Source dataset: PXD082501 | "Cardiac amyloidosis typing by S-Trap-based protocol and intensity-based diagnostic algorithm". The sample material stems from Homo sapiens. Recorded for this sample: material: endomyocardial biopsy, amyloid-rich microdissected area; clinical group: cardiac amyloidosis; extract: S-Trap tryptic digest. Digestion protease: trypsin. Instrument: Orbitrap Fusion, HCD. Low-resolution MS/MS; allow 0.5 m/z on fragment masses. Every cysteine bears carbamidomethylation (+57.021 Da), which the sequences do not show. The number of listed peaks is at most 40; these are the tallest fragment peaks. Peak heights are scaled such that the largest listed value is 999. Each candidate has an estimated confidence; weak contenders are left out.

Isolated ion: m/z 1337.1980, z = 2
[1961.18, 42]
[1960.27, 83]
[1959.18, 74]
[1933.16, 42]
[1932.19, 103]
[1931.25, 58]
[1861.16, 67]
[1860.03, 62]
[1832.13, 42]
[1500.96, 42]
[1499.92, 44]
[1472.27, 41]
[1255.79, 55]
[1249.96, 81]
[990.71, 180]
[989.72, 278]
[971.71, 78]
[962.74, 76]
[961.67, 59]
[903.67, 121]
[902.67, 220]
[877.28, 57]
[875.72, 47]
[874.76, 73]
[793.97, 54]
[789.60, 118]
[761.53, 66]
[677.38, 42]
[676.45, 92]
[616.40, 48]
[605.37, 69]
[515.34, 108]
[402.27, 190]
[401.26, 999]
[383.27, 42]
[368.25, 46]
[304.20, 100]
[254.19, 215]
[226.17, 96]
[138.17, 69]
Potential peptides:
1) RYTIAALLSPYSYSTTAVVTNPK[Formyl]E 0.85
2) anything else 0.15
Mods: formylation on K23
Molecular formula: C121H189N29O39
Mass error: +4.4 ppm
Intensity explained: 80%
Bond coverage: 14 of 23
From protein: Transthyretin (TTR, P02766)
Position in protein: 124-147
Organism: Homo sapiens
Precursor neutral mass: 2672.381 Da
Annotated peaks: 304.20 -> y2; 383.27 -> y3-H2O; 401.26 -> y3; 402.27 -> y3+i; 515.34 -> y4; 605.37 -> b5; 616.40 -> y5; 676.45 -> b6; 677.38 -> b6+i; 761.53 -> a7; 789.60 -> b7; 793.97 -> b14²⁺; 874.76 -> a8; 902.67 -> b8; 903.67 -> b8+i; 961.67 -> a9; 971.71 -> b9-H2O; 989.72 -> b9; 990.71 -> b9+i; 1249.96 -> b11; 1499.92 -> b13; 1500.96 -> b13+i; 1832.13 -> a17; 1860.03 -> b17; 1861.16 -> b17+i; 1931.25 -> a18; 1959.18 -> b18; 1960.27 -> b18+i